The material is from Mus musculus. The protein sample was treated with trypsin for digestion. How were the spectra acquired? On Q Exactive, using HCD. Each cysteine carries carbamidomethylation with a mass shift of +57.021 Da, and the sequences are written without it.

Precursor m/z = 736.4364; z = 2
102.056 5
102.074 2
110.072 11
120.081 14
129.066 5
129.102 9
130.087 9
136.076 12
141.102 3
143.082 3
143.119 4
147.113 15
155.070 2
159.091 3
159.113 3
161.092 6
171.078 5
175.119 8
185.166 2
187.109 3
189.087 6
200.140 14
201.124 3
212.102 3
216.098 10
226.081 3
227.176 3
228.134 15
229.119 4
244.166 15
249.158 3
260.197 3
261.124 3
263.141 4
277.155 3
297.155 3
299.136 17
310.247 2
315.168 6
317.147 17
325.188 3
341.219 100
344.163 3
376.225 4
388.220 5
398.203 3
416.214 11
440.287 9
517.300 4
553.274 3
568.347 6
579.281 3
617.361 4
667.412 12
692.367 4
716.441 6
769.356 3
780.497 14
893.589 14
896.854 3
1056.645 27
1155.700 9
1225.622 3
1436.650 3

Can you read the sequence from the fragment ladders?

The 2+ precursor at m/z 736.4364 corresponds to a neutral mass of 1470.858 Da.

From the C-terminus, the y series, with water plus one proton (19.018) as its origin:
y1 147.113: +128.095 = K
y2 244.166: +97.053 = P
y3 341.219: +97.053 = P
y4 440.287: +99.068 = V
y5 568.347: +128.060 = Q
y6 667.412: +99.065 = V
y7 780.497: +113.085 = L/I
y8 893.589: +113.092 = L/I
y9 1056.645: +163.056 = Y
Last y ion to whole peptide (MH+): 415.22 = a gap, left open

Beginning at a proton (1.007), read the b ions from the N-terminus:
b2 189.087: +188.080 = maybe G + M, or S + T; order not shown
b3 317.147: +128.060 = Q
b4 416.214: +99.067 = V
b5 579.281: +163.067 = Y
b6 692.367: +113.086 = L/I

Reading, N- to C-terminus: <188.080>QVYLLVQVPPK (unresolved stretches are given as masses). I and L are not distinguished.

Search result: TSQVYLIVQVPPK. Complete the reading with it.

188.080: TS, 188.080 by calculation
Its calculated mass is 1470.845 Da, and the precursor gives 1470.858.

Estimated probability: 99%
Peak identities: 341.219 = y3 | 1056.645 = y9 | 317.147 = b3 | 299.136 = b3-H2O | 228.134 = int(QV) | 147.113 = y1 | 244.166 = y2 | 780.497 = y7 | 893.589 = y8 | 200.140 = int(QV-CO) | 136.076 = imm Y | 667.412 = y6 | 416.214 = b4 | 216.098 = int(SQ) | 129.102 = y1-H2O | 130.087 = y1-NH3 | 440.287 = y4 | 568.347 = y5 | 189.087 = b2 | 161.092 = a2 | 315.168 = int(SQV) | 171.078 = b2-H2O | 388.220 = a4 | 263.141 = int(VY) | 692.367 = b6 | 376.225 = int(VYL) | 579.281 = b5 | 277.155 = int(YL) | 297.155 = int(SQV-H2O) | 227.176 = int(LI) | 325.188 = int(QVP) | 249.158 = int(YL-CO) | 398.203 = b4-H2O